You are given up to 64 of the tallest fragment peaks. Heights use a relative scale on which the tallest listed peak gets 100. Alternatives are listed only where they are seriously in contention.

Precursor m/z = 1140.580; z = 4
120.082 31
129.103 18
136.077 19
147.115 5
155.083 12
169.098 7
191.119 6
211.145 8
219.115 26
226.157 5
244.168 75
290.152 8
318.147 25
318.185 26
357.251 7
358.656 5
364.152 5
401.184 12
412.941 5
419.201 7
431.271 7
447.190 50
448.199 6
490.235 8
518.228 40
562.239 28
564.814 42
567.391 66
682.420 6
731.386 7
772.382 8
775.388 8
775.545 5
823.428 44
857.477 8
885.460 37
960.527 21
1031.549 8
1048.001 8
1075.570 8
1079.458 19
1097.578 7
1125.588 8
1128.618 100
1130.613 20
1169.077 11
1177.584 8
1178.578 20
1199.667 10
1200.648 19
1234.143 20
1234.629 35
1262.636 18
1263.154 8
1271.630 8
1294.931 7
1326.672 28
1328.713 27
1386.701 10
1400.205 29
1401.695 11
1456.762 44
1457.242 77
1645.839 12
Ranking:
1) [Carbamyl]-FAVLQTYGDTTHTLVEKMNYIGQFLPGYEAPAFMDPLLPK 0.75
2) FAVLQTYGDTTHTLVEK[Carbamyl]MNYIGQFLPGYEAPAFMDPLLPK 0.15
Peaks accounted for (first sequence): y10 1128.62, y2 244.17, y5 567.39, internal PGYE 447.19, y15²⁺ 823.43, y10²⁺ 564.81, internal PGYEA 518.23, b23³⁺ 885.46, F immonium 120.08, internal PAFMD 562.24, y12 1328.71, internal PGY 318.15, y8 960.53, b20²⁺ 1178.58, Y immonium 136.08, y1-H2O 129.10, y15 1645.84, b37³⁺ 1401.70, y11 1199.67, y9 1031.55, y3 357.25, y6 682.42, y1 147.12, internal YEA 364.15, y2-H2O 226.16

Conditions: Sample organism: Homo sapiens. Protein cleavage by trypsin. The technique used to fragment the peptides was HCD.